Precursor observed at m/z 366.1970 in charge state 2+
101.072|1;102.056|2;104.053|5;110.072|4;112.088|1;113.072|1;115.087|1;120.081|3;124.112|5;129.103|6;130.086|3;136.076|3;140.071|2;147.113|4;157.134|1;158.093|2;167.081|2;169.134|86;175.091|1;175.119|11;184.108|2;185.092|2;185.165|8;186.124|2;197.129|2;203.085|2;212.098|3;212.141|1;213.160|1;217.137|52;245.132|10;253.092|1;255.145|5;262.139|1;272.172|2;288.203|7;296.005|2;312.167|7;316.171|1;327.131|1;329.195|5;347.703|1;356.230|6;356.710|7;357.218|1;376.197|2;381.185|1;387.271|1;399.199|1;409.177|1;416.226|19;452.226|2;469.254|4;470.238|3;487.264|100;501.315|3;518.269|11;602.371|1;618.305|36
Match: LMASGPR
Match confidence: very high, 99%
Molecular formula: C30H54N10O9S
Theoretical neutral mass: 730.3796 Da
Precursor error: -0.2 ppm
Bond coverage: 6 of 6
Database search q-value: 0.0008
Taxon: Bacillus subtilis
Residues the ladder does not order: none
Assigned peaks:
Imm-M 104.053
Imm-R-17 112.088
y1-17 158.093
internal-MA-28 175.091
y1 175.119
internal-MA 203.085
a2 217.137
b2 245.132
y2-17 255.145
y2 272.172
y3-17 312.167
b3 316.171
y3 329.195
y4-17 399.199
y4 416.226
y5-18 469.254
y5-17 470.238
y5 487.264
y6 618.305

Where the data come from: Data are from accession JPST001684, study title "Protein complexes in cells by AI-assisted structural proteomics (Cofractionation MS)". Sample from Bacillus subtilis subsp. subtilis str. 168. The sample: strain: 168. Digestion enzyme: trypsin. Acquired on Q Exactive.